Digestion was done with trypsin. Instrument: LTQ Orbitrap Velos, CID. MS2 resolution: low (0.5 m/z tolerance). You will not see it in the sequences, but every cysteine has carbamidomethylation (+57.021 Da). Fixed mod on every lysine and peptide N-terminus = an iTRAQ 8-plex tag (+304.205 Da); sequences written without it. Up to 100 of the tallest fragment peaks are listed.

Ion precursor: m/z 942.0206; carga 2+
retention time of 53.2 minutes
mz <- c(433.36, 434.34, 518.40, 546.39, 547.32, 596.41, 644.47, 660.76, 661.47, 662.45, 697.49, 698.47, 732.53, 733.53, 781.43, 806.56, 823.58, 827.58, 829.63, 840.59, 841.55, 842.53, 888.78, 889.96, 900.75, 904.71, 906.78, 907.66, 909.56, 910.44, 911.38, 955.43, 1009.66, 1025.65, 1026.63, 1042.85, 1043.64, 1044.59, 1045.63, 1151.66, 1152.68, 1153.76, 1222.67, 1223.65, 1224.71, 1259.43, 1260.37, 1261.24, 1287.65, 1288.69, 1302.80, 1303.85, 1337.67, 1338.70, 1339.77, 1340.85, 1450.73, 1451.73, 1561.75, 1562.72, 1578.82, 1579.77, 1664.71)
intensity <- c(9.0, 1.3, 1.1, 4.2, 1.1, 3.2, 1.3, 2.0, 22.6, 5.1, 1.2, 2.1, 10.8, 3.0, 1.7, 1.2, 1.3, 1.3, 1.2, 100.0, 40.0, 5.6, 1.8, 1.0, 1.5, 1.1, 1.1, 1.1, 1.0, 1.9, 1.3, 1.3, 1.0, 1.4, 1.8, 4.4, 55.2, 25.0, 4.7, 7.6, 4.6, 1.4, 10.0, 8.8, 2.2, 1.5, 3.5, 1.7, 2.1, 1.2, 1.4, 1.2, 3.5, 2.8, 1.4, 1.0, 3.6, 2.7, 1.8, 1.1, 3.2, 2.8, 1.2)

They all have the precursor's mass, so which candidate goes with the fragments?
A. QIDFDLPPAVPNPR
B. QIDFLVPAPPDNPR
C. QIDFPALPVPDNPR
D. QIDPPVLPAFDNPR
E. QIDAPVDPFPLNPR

The answer is E. For the b and y ions, the match counts are 6 for A, 6 for B, 8 for C, 6 for D and 14 for E.

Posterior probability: 99%
Ion assignments: b1+ (433.36), b1+ isotope (434.34), b2+ (546.39), b2+ isotope (547.32), y5+ (596.41), b3+ (661.47), b3+ isotope (662.45), b4+ (732.53), b4+ isotope (733.53), y7+ (840.59), y7+ isotope (841.55), b7+ (1043.64), b7+ isotope (1044.59), y10+ (1151.66), y10+ isotope (1152.68), y11+ (1222.67), y11+ isotope (1223.65), b9+ (1287.65), b9+ isotope (1288.69), y12+ (1337.67), y12+ isotope (1338.70), y13+ (1450.73), y13+ isotope (1451.73)